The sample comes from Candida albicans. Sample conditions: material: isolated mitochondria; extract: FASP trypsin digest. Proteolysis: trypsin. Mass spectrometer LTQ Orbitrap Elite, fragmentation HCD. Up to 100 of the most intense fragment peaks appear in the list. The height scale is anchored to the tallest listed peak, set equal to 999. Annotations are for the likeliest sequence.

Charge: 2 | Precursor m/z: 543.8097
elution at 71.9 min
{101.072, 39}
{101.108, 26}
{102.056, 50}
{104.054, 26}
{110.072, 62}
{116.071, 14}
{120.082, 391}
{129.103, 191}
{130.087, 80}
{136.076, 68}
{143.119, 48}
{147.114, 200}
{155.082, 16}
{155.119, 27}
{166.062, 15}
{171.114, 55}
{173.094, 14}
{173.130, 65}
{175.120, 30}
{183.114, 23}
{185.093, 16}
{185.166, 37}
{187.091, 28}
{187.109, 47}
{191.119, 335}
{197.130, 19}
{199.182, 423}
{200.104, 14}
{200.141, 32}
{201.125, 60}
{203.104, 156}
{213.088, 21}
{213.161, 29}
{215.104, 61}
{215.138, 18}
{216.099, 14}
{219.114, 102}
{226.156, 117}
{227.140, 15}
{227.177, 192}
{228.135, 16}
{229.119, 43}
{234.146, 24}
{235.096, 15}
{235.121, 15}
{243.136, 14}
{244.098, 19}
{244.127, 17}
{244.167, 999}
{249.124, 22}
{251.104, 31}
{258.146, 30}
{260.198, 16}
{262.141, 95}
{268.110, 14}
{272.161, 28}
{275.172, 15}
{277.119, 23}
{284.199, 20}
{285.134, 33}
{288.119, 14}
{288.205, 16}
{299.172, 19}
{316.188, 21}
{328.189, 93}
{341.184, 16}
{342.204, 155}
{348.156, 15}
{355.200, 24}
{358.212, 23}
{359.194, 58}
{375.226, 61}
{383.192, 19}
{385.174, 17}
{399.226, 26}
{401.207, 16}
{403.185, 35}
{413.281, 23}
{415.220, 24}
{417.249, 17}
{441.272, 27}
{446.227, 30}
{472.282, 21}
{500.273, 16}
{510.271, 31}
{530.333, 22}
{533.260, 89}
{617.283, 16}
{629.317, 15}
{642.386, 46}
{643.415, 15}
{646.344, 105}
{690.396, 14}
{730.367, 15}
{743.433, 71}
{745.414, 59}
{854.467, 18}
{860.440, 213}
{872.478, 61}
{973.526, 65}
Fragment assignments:
y1 +K	147.11
y2 +P	244.17
y3 +D	359.19
y4 +S	446.23
y5 +S	533.26
y6 +L	646.34
y7 +V	745.41
y8 +D	860.44
y9 +L	973.53
b2 +IL	227.18
b3 +D	342.20
b4 +V	441.27
y1-H2O	129.10
y1-NH3	130.09
y2-H2O	226.16
y2-NH3	227.14
y3-H2O	341.18
y6-NH3	629.32
a2	199.18
a4	413.28
int. LS-CO	173.13
int. LS-H2O	183.11
int. DP-CO	185.09
int. VL-CO	185.17
int. DV-CO	187.11
int. LS	201.13
int. DP	213.09
int. VL	213.16
int. DV	215.10
int. LD	229.12
int. LDV	328.19
int. LSSD	403.19
int. DVLS	415.22
Imm-K	101.11
Hits: {"ILDVLSSDPK": 0.99}
Monoisotopic mass: 1085.5968 Da | Precursor error: +7.4 ppm | Backbone bonds with an ion: 9 of 9 | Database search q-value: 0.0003 | From protein: Trehalose-phosphatase (TPS2, Q5AI14) | Residues: 583-592 | Organism: Candida albicans | Observed mass: 1085.605 Da